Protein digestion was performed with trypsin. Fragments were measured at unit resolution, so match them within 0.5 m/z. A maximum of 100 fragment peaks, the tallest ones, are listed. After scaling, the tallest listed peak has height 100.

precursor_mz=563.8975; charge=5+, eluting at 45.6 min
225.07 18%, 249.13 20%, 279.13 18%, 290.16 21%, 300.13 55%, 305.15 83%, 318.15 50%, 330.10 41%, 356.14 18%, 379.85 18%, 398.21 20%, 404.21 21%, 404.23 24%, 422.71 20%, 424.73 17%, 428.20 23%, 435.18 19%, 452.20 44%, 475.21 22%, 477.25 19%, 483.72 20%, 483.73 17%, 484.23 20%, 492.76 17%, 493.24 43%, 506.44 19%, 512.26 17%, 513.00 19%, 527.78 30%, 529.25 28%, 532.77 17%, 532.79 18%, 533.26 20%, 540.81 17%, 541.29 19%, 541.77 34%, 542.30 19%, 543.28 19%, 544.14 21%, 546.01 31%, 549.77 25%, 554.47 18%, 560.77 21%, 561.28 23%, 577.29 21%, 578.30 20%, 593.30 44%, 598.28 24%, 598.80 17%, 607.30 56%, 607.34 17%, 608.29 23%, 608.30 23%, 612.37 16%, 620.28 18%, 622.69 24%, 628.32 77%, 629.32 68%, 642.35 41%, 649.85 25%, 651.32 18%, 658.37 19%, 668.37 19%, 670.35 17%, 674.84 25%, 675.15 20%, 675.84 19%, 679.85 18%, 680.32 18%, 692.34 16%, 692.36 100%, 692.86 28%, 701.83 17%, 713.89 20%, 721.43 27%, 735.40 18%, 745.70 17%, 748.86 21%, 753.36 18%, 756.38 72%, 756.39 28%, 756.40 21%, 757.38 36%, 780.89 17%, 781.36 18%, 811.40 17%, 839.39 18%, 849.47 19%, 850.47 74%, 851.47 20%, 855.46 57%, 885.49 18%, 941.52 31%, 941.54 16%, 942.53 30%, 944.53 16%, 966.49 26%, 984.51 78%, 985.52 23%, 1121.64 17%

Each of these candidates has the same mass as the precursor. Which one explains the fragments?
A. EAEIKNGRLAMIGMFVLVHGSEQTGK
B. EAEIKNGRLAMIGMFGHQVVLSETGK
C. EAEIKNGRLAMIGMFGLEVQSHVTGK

C; EAEIKNGRLAMIGMFGLEVQSHVTGK.

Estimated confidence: confident
Assignments:
305.15	y3+
404.23	y4+
541.29	y5+
628.32	y6+
756.38	y7+
855.46	y8+
984.51	y9+
330.10	b3+
506.44	b9++
541.77	b10++
607.30	b11++
966.49	y9-H2O+
692.34	b13++ or y19+++
985.52	y9+ 13C